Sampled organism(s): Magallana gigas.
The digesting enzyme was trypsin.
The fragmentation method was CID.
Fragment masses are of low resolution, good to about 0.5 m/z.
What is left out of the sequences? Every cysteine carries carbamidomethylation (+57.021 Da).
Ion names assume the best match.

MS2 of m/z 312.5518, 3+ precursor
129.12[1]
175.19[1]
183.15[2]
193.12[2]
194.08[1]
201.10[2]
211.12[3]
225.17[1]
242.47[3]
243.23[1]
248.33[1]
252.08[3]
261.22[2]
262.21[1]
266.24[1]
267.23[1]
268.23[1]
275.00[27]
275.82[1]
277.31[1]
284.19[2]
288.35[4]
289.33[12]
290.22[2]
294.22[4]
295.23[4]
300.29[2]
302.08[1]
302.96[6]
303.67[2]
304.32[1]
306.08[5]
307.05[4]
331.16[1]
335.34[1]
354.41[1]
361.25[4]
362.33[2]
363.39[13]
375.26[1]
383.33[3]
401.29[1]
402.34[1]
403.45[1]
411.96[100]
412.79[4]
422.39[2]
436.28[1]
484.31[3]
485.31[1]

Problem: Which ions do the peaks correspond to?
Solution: y(2) = 288.35, y(4) = 484.31, y(6)++ = 363.39, y(7)++ = 411.96, b(2) = 211.12, a(2) = 183.15, y(7)+++ or b(5)++ = 275.00, y(4) isotope = 485.31

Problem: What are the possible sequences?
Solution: LPLKPVLR
Chance of being right: 0.99
Alternative assignments: none close